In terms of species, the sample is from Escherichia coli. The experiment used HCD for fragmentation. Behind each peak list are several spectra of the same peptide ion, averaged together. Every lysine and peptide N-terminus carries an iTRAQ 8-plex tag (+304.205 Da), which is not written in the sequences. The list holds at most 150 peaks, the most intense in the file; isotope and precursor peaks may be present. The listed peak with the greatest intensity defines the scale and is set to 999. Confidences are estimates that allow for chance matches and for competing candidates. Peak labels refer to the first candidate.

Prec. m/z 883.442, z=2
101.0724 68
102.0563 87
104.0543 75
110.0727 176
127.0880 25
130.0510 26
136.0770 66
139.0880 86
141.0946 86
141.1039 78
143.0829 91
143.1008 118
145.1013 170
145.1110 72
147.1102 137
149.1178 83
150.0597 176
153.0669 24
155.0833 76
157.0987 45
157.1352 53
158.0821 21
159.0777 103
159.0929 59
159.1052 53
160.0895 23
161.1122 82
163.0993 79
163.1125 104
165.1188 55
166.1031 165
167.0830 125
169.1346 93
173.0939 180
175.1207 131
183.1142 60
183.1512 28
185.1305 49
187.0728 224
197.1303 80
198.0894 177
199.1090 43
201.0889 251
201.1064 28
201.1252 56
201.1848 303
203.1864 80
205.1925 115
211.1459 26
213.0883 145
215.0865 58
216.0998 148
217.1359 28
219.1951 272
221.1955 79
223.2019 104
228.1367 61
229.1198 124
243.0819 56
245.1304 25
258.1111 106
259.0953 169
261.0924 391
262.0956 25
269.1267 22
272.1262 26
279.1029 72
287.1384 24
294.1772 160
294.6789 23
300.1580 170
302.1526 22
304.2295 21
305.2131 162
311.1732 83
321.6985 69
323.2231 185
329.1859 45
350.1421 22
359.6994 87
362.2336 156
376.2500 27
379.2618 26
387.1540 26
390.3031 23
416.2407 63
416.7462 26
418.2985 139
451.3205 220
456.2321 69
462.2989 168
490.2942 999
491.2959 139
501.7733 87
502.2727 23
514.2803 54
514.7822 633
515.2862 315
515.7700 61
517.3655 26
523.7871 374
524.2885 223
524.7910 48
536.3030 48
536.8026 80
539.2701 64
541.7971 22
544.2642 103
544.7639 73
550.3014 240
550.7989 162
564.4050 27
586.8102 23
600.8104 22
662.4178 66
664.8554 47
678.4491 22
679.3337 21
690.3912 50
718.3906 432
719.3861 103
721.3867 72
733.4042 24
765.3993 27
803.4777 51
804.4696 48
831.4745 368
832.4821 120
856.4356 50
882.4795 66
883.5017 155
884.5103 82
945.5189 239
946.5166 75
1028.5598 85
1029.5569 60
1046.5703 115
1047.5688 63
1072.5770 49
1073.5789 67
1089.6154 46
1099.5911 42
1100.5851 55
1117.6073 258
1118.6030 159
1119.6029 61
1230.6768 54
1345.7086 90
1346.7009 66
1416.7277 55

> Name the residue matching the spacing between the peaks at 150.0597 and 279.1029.
Delta = 129.0432; match: glutamate (E) (residue mass 129.0426).

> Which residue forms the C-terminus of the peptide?
M, that is, methionine.

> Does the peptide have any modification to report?
No, there is none to report.

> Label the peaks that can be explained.
y1 (150.0597); y2 (279.1029); y3 (350.1421); b1 (362.2336); b2 (490.2942); b4 (718.3906); b5 (831.4745); b6 (945.5189); b7 (1046.5703); b8 (1117.6073); b9 (1230.6768); b10 (1345.7086); b11 (1416.7277); y2-H2O (261.0924); b7-H2O (1028.5598); b8-H2O (1099.5911); b8-NH3 (1100.5851); a2 (462.2989); a4 (690.3912); a5 (803.4777); a8 (1089.6154); DAA internal (258.1111); NTA-H2O internal (269.1267); AAE internal (272.1262); NTA internal (287.1384); AID internal (300.1580); LNT-H2O internal (311.1732); LNT internal (329.1859); DAAE internal (387.1540); PMLN internal (456.2321); immonium Q (101.0724); immonium E (102.0563); immonium M (104.0543); whole tag (305.2131); y2-H2O isotope (262.0956); b2 isotope (491.2959); b4 isotope (719.3861); a5 isotope (804.4696); b5 isotope (832.4821); b6 isotope (946.5166); b7-H2O isotope (1029.5569); b7 isotope (1047.5688); b8 isotope (1118.6030); b8 2nd isotope (1119.6029); b10 isotope (1346.7009)

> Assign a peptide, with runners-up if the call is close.
GQPMLNTAIDAAEM (99%)